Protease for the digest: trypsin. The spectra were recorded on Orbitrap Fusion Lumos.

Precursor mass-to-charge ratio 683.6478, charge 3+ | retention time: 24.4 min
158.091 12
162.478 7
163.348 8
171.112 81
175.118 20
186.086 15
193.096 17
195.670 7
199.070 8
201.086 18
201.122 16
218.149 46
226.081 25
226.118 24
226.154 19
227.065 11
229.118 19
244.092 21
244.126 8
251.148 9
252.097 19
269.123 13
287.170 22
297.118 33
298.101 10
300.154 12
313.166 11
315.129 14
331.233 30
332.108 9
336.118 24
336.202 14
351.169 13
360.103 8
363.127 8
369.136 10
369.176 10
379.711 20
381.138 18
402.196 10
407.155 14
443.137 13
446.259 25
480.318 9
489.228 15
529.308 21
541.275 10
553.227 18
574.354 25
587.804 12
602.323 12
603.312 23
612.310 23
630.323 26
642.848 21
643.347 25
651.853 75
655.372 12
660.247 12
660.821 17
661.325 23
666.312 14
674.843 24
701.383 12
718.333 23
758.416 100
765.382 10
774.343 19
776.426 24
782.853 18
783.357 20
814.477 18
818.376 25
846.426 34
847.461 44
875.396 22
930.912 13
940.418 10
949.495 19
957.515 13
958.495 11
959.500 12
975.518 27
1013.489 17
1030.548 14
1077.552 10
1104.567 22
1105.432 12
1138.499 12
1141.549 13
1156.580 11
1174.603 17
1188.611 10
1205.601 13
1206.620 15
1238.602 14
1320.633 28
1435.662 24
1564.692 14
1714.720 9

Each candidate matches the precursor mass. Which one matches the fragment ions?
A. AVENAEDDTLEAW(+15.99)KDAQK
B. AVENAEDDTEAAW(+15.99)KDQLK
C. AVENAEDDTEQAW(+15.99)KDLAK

Final answer: C, AVENAEDDTEQAW(+15.99)KDLAK.

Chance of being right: 0.90
Peak labels:
y2 218.149
y3 331.233
y4 446.259
y5 574.354
y6 776.426
y7 847.461
y8 975.518
y9 1104.567
y10 1205.601
y10++ 603.312
y11 1320.633
y11++ 660.821
y12 1435.662
y12++ 718.333
y13 1564.692
y13++ 782.853
y14++ 818.376
y15++ 875.396
b2 171.112
b3 300.154
y2-NH3 201.122
y6-H2O 758.416
y6-H2O++ 379.711
y8-H2O 957.515
y8-NH3 958.495
y13-NH3++ 774.343
y16-H2O++ 930.912
internal ENA-H2O 297.118
internal ENA 315.129
internal DDT 332.108
internal EDD 360.103
y11++ M+1 661.325
y13++ M+1 783.357
y8-NH3 M+1 959.500